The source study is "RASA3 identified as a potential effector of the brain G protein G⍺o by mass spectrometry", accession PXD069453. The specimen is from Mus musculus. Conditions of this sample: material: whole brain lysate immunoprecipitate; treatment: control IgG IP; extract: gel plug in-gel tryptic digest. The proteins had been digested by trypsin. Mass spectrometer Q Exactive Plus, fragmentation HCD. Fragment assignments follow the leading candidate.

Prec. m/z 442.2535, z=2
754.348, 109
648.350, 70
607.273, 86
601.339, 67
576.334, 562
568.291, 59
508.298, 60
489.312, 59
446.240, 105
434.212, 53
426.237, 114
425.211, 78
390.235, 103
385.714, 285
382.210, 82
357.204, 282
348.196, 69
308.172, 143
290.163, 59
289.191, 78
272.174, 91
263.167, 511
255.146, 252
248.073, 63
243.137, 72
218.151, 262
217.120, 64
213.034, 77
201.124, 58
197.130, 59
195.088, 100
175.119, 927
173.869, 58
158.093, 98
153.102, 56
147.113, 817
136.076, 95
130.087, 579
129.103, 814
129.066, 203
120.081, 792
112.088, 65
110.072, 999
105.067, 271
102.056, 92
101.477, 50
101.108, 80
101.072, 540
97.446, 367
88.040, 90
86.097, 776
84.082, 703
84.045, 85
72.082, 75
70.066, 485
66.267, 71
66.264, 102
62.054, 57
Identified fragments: 110.07 -> Imm-H; 147.11 -> y1; 129.10 -> y1-18; 86.10 -> Imm-L/I; 84.08 -> Imm-K-17; 130.09 -> y1-17; 576.33 -> y6; 385.71 -> y8^2+; 357.20 -> y7^2+; 218.15 -> y2; 308.17 -> b3; 390.24 -> y4; 101.11 -> Imm-K; 289.19 -> y3; 72.08 -> Imm-V; 648.35 -> b7-18; 348.20 -> y7-18^2+; 489.31 -> y5; 290.16 -> b3-18; 201.12 -> y2-17; 153.10 -> b2-18
Leading candidate: LGHSVTAAK
Estimated probability: 99%
Chemical formula: C38H66N12O12
Calculated mass: 882.4923 Da
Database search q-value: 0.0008
Species: Mus musculus
Measured neutral mass: 882.492 Da
Order taken from the database: none